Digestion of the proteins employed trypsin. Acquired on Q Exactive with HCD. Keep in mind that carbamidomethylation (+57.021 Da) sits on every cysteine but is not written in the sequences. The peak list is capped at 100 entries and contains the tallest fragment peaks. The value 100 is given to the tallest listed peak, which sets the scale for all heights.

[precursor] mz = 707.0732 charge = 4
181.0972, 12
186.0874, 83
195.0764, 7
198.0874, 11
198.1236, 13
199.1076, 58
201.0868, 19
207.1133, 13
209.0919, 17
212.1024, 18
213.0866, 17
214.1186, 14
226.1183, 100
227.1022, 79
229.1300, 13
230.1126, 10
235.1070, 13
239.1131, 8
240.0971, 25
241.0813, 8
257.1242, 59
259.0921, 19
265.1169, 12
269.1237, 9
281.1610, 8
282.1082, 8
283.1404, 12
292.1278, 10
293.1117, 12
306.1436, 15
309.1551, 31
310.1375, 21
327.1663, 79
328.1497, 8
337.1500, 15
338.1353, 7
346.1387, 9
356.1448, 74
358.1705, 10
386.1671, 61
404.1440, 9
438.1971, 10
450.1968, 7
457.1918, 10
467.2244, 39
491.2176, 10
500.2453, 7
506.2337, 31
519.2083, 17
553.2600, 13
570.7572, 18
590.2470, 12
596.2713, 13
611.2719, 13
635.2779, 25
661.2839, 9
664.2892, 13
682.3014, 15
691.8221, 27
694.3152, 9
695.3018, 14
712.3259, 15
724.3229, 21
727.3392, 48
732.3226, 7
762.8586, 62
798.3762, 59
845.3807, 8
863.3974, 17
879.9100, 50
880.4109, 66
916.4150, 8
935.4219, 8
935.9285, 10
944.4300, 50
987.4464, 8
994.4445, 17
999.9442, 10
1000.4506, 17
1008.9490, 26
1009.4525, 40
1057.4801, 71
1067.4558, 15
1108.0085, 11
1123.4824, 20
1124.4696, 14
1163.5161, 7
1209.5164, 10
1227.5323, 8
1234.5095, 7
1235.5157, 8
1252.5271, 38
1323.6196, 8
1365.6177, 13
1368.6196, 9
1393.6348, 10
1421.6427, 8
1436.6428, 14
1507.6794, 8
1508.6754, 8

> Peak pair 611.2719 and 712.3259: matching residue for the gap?
Subtraction gives 101.0540, which matches the residue mass of threonine (T) (101.0477).

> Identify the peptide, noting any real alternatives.
#1 NAAEPQTPEEYAAAIEEMRQEYER [0.99]

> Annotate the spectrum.
* 467.2244 = y3
* 596.2713 = y4
* 724.3229 = y5
* 506.2337 = y7^2
* 570.7572 = y8^2
* 635.2779 = y9^2
* 691.8221 = y10^2
* 727.3392 = y11^2
* 762.8586 = y12^2
* 798.3762 = y13^2
* 879.9100 = y14^2
* 944.4300 = y15^2
* 1008.9490 = y16^2
* 1057.4801 = y17^2
* 1108.0085 = y18^2
* 186.0874 = b2
* 257.1242 = b3
* 386.1671 = b4
* 611.2719 = b6
* 712.3259 = b7
* 1067.4558 = b10
* 450.1968 = y3-NH3
* 863.3974 = y6-NH3
* 994.4445 = y7-NH3
* 1123.4824 = y8-NH3
* 1252.5271 = y9-NH3
* 1365.6177 = y10-NH3
* 1436.6428 = y11-NH3
* 1507.6794 = y12-NH3
* 935.4219 = y15-H2O^2
* 999.9442 = y16-H2O^2
* 1163.5161 = y19-NH3^2
* 239.1131 = b3-H2O
* 240.0971 = b3-NH3
* 694.3152 = b7-H2O
* 695.3018 = b7-NH3
* 229.1300 = a3
* 358.1705 = a4
* 181.0972 = int. TP-H2O
* 198.1236 = int. PQ-CO
* 199.1076 = int. TP
* 201.0868 = int. AE
* 207.1133 = int. YA-CO
* 209.0919 = int. EP-H2O
* 212.1024 = int. QT-H2O
* 214.1186 = int. AAA
* 226.1183 = int. PQ
* 227.1022 = int. EP
* 230.1126 = int. QT
* 235.1070 = int. YA
* 241.0813 = int. EE-H2O
* 259.0921 = int. EE
* 265.1169 = int. EY-CO
* 293.1117 = int. EY
* 306.1436 = int. YAA
* 309.1551 = int. PQT-H2O
* 310.1375 = int. TPE-H2O
* 327.1663 = int. PQT
* 328.1497 = int. TPE
* 338.1353 = int. PEE-H2O
* 356.1448 = int. PEE
* 457.1918 = int. TPEE
* 519.2083 = int. PEEY
* 553.2600 = int. PQTPE
* 590.2470 = int. PEEYA
* 661.2839 = int. PEEYAA
* 682.3014 = int. PQTPEE
* 880.4109 = y14^2 13C
* 935.9285 = y15-H2O^2 13C
* 1000.4506 = y16-H2O^2 13C
* 1009.4525 = y16^2 13C
* 1508.6754 = y12-NH3 13C

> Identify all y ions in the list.
y3, y4, y5, y7, y8, y9, y10, y11, y12, y13, y14, y15, y16, y17 and y18.

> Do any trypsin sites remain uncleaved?
Yes; the enzyme missed 1, after R19.

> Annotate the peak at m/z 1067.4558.
The annotation at m/z 1067.4558 is b10, which stands for the first 10 residues (NAAEPQTPEE), charge 1+.

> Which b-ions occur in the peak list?
b2, b3, b4, b6, b7 and b10.